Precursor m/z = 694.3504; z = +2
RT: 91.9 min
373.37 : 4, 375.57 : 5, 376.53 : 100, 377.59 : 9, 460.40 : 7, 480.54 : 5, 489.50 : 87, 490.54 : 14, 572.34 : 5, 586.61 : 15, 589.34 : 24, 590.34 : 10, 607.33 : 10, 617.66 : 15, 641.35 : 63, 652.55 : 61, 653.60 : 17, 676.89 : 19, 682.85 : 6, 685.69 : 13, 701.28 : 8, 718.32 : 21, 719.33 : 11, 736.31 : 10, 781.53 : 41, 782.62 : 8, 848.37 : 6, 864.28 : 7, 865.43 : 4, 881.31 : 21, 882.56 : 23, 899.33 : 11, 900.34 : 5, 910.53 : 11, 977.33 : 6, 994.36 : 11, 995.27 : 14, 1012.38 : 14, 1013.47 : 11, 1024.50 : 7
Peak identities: {"376.53": "y1 +K(+229.16)", "489.50": "y2 +L", "652.55": "y3 +Y", "781.53": "y4 +E", "910.53": "y5 +E", "1024.50": "y6 +N", "586.61": "y7++ +F", "607.33": "b5", "736.31": "b6 +E", "899.33": "b7 +Y", "1012.38": "b8 +L", "460.40": "b4-H2O", "589.34": "b5-H2O", "718.32": "b6-H2O", "881.31": "b7-H2O", "994.36": "b8-H2O", "685.69": "precursor-H2O++", "377.59": "y1 iso1", "490.54": "y2 iso1", "590.34": "b5-H2O iso1", "653.60": "y3 iso1", "782.62": "y4 iso1", "900.34": "b7 iso1", "1013.47": "b8 iso1"}
Call: ESFNEEYLK(+229.16) (99%)
Theoretical neutral mass: 1386.6870 Da
Share of listed intensity explained: 73%
Backbone bonds with an ion: 7 of 8
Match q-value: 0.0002
Protein: Acid sphingomyelinase-like phosphodiesterase 3b (Smpdl3b, P58242)
Location: 253-261
Protein's organism: Mus musculus

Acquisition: Sample origin: Mus musculus. The sample: strain: C2C12; material: myoblast cells; treatment: APEX-galectin-1 proximity labeling; extract: streptavidin enrichment of biotinylated proteins. The digesting enzyme was trypsin. Peptides were fragmented with CID and the spectra were recorded on Orbitrap Fusion. Fragment tolerance: 0.5 m/z.